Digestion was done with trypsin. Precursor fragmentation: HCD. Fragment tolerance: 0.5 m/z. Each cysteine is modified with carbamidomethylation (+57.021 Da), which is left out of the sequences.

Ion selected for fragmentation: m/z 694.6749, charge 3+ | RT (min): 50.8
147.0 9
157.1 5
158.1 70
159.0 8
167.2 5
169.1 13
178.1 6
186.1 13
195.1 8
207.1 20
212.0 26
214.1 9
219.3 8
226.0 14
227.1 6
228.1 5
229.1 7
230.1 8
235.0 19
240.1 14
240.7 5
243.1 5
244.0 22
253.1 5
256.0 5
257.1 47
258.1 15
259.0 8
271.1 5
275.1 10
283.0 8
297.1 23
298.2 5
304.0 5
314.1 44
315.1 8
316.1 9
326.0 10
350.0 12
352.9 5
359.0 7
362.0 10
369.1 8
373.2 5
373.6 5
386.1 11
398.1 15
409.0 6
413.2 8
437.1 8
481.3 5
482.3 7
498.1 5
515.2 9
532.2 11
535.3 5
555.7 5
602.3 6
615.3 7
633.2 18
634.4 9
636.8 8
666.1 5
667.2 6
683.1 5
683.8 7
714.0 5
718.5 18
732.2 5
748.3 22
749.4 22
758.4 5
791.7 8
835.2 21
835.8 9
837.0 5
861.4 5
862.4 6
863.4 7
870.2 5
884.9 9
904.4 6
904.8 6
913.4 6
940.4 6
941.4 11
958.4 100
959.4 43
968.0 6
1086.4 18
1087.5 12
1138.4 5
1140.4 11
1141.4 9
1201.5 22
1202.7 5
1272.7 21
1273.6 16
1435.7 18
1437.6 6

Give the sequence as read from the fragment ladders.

For the precursor at m/z 694.6749 in charge state 3+, the neutral mass is 2081.003 Da.

y ladder, read from the C-terminal end, beginning with water plus a proton (19.018):
y1 147.0: +128.0 = K/Q
y2 275.1: +128.1 = K/Q
y4 532.2: +257.1 = a mass that would fit A + W, or C(+57.02) + P, or E + K/Q, or R + T
y5 633.2: +101.0 = T
y7 861.4: +228.2 = a mass that would fit D + L/I, or E + V, or M + P, or N + N
y8 958.4: +97.0 = P
y9 1086.4: +128.0 = K/Q
y10 1201.5: +115.1 = D
y11 1272.7: +71.2 = A
y12 1435.7: +163.0 = Y
Delta (MH+ - last y): 646.3 = a gap (residues unknown)

For the b series, read from the N-terminus and start from a proton (1.007):
b ion 158.1: +157.1 = a gap (residues unknown)
b ion 257.1: +99.0 = V
b ion 314.1: +57.0 = G
b ion 413.2: +99.1 = V

From b 413.2, y 1435.7 and the neutral mass: 234.1 = a mass that would fit A + Y, or F + S, or H + P, or M(+15.99) + S

Result: (157.1 Da)VGV(234.1 Da)YAD(K/Q)P(228.2 Da)T(257.1 Da)(K/Q)(K/Q), incomplete where a mass is shown.

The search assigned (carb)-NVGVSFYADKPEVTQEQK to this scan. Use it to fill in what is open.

The gap of 157.1 is (carb)-N, calculated 157.049.
The gap of 234.1 is SF, calculated 234.100.
The gap of 228.2 is EV, calculated 228.111.
The gap of 257.1 is QE, calculated 257.101.
The whole peptide comes to 2081.007 Da, against 2081.003 measured.

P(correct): 0.90
Fragment ions: {"y1": 147.0, "b1": 158.1, "a2": 229.1, "b2-17": 240.1, "b2": 257.1, "y2": 275.1, "b3-17": 297.1, "b3": 314.1, "y3-18": 386.1, "b4": 413.2, "y4-17": 515.2, "y4": 532.2, "y5-18": 615.3, "y5": 633.2, "y11^2": 636.8, "y12^2": 718.5, "y13^2": 791.7, "y14^2": 835.2, "y7": 861.4, "b8-18": 863.4, "y15^2": 884.9, "y16^2": 913.4, "y8-18": 940.4, "y8-17": 941.4, "y8": 958.4, "y8+i": 959.4, "y9": 1086.4, "y9+i": 1087.5, "y10": 1201.5, "y11": 1272.7, "y11+i": 1273.6, "y12": 1435.7}